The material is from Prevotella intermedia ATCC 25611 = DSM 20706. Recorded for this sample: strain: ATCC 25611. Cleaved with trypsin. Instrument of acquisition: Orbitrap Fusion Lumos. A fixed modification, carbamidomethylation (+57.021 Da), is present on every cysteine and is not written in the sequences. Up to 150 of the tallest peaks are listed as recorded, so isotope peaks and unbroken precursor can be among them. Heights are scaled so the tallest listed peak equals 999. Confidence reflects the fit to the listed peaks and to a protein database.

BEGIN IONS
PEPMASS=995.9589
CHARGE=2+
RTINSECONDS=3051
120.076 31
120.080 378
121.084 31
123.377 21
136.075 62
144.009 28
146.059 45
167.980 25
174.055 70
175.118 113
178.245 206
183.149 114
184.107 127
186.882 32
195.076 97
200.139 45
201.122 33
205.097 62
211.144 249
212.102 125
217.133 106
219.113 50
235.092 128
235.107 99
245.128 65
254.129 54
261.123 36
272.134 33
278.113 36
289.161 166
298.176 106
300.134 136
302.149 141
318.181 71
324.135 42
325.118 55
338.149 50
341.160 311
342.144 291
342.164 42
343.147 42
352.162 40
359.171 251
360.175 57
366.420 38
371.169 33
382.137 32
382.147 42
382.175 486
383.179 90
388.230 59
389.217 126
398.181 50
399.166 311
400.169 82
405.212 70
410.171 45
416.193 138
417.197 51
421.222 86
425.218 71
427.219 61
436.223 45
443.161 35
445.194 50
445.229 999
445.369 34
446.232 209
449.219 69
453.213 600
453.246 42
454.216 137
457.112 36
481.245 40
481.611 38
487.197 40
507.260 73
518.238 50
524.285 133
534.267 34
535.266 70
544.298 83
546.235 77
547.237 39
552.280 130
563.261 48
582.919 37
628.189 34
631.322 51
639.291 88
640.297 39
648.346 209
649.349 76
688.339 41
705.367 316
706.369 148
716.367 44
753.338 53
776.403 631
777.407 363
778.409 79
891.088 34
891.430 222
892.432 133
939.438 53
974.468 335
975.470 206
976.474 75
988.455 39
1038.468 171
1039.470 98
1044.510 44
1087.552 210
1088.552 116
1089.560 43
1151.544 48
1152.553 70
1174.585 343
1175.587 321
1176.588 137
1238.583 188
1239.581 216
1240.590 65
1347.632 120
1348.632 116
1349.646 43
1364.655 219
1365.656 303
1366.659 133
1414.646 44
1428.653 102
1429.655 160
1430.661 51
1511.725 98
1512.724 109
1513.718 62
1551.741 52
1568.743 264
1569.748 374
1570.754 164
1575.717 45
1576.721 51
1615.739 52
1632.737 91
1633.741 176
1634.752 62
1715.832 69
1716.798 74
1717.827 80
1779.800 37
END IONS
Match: NPFGFW(kyn)SIM(ox)DAGPYVNR
Reliability: probable, 90%
Modified residues: oxidation to kynurenine on W6 and oxidation on M9
Calculated monoisotopic mass: 1989.9043 Da
Precursor mass error: -0.5 ppm
Explained intensity: 61%
Precursor neutral mass: 1989.903 Da
Order not shown by the fragments: N1-P2, P13-Y14
Peak assignments:
175.118 → y1 +R
289.161 → y2 +N
388.230 → y3 +V
648.346 → y5 +PY
705.367 → y6 +G
776.403 → y7 +A
891.430 → y8 +D
1038.468 → y9 +M(ox)
1151.544 → y10 +I
1238.583 → y11 +S
1428.653 → y12 +W(kyn)
1575.717 → y13 +F
1632.737 → y14 +G
1779.800 → y15 +F
212.102 → b2 +NP
359.171 → b3 +F
416.193 → b4 +G
563.261 → b5 +F
753.338 → b6 +W(kyn)
272.134 → y2-NH3
534.267 → y4-NH3
631.322 → y5-NH3
688.339 → y6-NH3
974.468 → y9-CH4SO
1087.552 → y10-CH4SO
1174.585 → y11-CH4SO
1364.655 → y12-CH4SO
1511.725 → y13-CH4SO
1568.743 → y14-CH4SO
195.076 → b2-NH3
341.160 → b3-H2O
342.144 → b3-NH3
398.181 → b4-H2O
399.166 → b4-NH3
546.235 → b5-NH3
184.107 → a2
535.266 → a5
302.149 → PFG internal
352.162 → FGF internal
449.219 → PFGF internal
639.291 → PFGFW(kyn) internal
120.080 → F immonium
136.075 → Y immonium
121.084 → F immonium iso1
342.164 → b3-H2O iso1
343.147 → b3-NH3 iso1
360.175 → b3 iso1
400.169 → b4-NH3 iso1
417.197 → b4 iso1
547.237 → b5-NH3 iso1
640.297 → PFGFW(kyn) internal iso1
649.349 → y5 iso1
706.369 → y6 iso1
777.407 → y7 iso1
778.409 → y7 iso2
892.432 → y8 iso1
975.470 → y9-CH4SO iso1
976.474 → y9-CH4SO iso2
1039.470 → y9 iso1
1088.552 → y10-CH4SO iso1
1089.560 → y10-CH4SO iso2
1175.587 → y11-CH4SO iso1
1176.588 → y11-CH4SO iso2
1239.581 → y11 iso1
1240.590 → y11 iso2
1365.656 → y12-CH4SO iso1
1366.659 → y12-CH4SO iso2
1429.655 → y12 iso1
1430.661 → y12 iso2
1512.724 → y13-CH4SO iso1
1513.718 → y13-CH4SO iso2
1569.748 → y14-CH4SO iso1
1570.754 → y14-CH4SO iso2
1576.721 → y13 iso1
1633.741 → y14 iso1
1634.752 → y14 iso2